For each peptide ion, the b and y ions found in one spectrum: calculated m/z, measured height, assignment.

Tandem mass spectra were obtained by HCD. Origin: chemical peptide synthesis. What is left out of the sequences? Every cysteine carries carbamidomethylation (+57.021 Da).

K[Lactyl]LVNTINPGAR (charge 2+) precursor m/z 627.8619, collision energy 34
175.119 11 y1
246.156 1 y2
303.178 2 y3
314.182 1 y6²⁺
314.207 34 b2
400.230 25 y4
413.276 21 b3
428.250 2 b7²⁺
514.273 21 y5
527.319 2 b4
627.357 31 y6
628.366 10 b5
728.405 22 y7
842.448 70 y8
941.516 100 y9
1054.600 18 y10

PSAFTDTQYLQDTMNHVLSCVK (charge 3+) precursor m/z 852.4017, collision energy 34
136.075 91 imm. Y
147.113 52 y1
185.092 61 b2
246.181 19 y2
256.129 100 b3
403.198 29 b4
406.212 25 y3
493.244 54 y4
504.245 16 b5
594.797 25 y10²⁺
606.328 56 y5
619.272 35 b6
705.396 42 y6
716.340 14 y12²⁺
842.455 33 y7
848.378 25 b8
854.413 42 y14²⁺
956.498 21 y8
968.966 28 y16²⁺
1077.004 25 y18²⁺
1087.539 23 y9
1188.586 39 y10
1303.613 56 y11
1431.672 47 y12
1544.756 36 y13
1707.819 17 y14

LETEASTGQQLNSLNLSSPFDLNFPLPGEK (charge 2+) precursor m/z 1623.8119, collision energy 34
243.134 4 b2
276.155 4 y2
333.177 8 y3
344.182 3 b3
430.230 100 y4
543.314 6 y5
544.261 4 b5
640.366 44 y6
787.435 14 y7
901.478 8 y8
1014.562 5 y9
1373.710 11 y12
1460.742 5 y13

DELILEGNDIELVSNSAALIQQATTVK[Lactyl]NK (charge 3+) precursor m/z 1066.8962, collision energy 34
147.113 9 y1
245.077 80 b2
261.156 24 y2
358.161 100 b3
461.272 60 y3
471.245 45 b4
560.340 17 y4
584.329 6 b5
661.388 15 y5
713.372 12 b6
762.436 25 y6
833.473 32 y7
884.436 6 b8
961.531 16 y8
999.463 7 b9
1089.590 25 y9
1202.674 18 y10
1215.148 5 y22²⁺
1241.590 8 b11
1315.758 9 y11
1386.795 13 y12
1457.832 6 y13
1745.939 8 y16

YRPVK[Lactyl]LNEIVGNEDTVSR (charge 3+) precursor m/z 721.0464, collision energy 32
175.119 31 y1
320.172 9 b2
358.708 15 b5²⁺
361.219 3 y3
415.250 7 b6²⁺
462.267 16 y4
472.272 20 b7²⁺
488.738 4 y9²⁺
516.293 8 b4
536.793 74 b8²⁺
577.294 49 y5
593.335 14 b9²⁺
671.380 1 b11²⁺
716.409 31 b5
792.923 2 b13²⁺
820.380 26 y7
829.493 10 b6
850.436 1 b14²⁺
877.401 100 y8
943.536 18 b7
976.469 72 y9
999.534 7 y17²⁺
1072.579 52 b8
1185.663 10 b9
1218.596 2 y11
1284.731 1 b10
1332.639 3 y12

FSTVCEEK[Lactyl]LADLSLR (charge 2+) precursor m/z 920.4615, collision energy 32
175.119 88 y1
235.108 38 b2
288.203 21 y2
336.155 34 b3
375.235 42 y3
394.237 1 y7²⁺
435.224 22 b4
488.319 79 y4
494.295 2 y8²⁺
583.774 24 b9²⁺
595.254 3 b5
603.346 64 y5
674.383 83 y6
752.887 20 y12²⁺
776.864 2 b13²⁺
787.467 100 y7
987.583 55 y8
1116.626 30 y9
1245.668 68 y10
1405.699 5 y11
1504.768 1 y12

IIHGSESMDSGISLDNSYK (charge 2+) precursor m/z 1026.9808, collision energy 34
147.113 32 y1
310.176 42 y2
364.234 100 b3
397.208 23 y3
421.256 13 b4
508.288 10 b5
511.251 59 y4
626.278 36 y5
637.330 10 b6
724.362 7 b7
739.362 18 y6
826.394 64 y7
913.897 80 y17²⁺
939.478 7 y8
970.430 20 b9
970.439 20 y18²⁺
996.500 19 y9
1057.462 6 b10
1083.532 40 y10
1114.483 18 b11
1198.559 20 y11
1227.567 15 b12
1314.599 10 b13
1329.599 11 y12
1416.631 21 y13
1542.710 7 b15
1545.674 8 y14
1632.706 12 y15
1689.727 38 y16

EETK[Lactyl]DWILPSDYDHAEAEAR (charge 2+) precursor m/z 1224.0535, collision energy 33
175.119 4 y1
246.156 11 y2
259.092 4 b2
360.140 4 b3
446.236 10 y4
560.256 3 b4
575.278 6 y5
646.315 6 y6
675.283 11 b5
680.792 7 y12²⁺
737.334 2 y13²⁺
783.374 59 y7
861.362 11 b6
898.401 5 y8
974.447 6 b7
1061.465 18 y9
1176.492 5 y10
1263.524 7 y11
1360.576 100 y12
1473.661 44 y13
1586.745 13 y14
1772.824 3 y15
1887.851 3 y16

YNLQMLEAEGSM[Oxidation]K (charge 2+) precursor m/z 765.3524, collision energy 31
147.113 23 y1
278.114 100 b2
294.148 4 y2
381.180 14 y3
384.166 9 y7²⁺
391.198 26 b3
438.202 19 y4
506.228 4 y9²⁺
519.256 5 b4
567.244 13 y5
638.281 20 y6
650.297 2 b5
767.324 23 y7
880.408 22 y8
1011.449 24 y9
1139.507 13 y10
1149.525 1 b10
1252.591 9 y11
1366.634 1 y12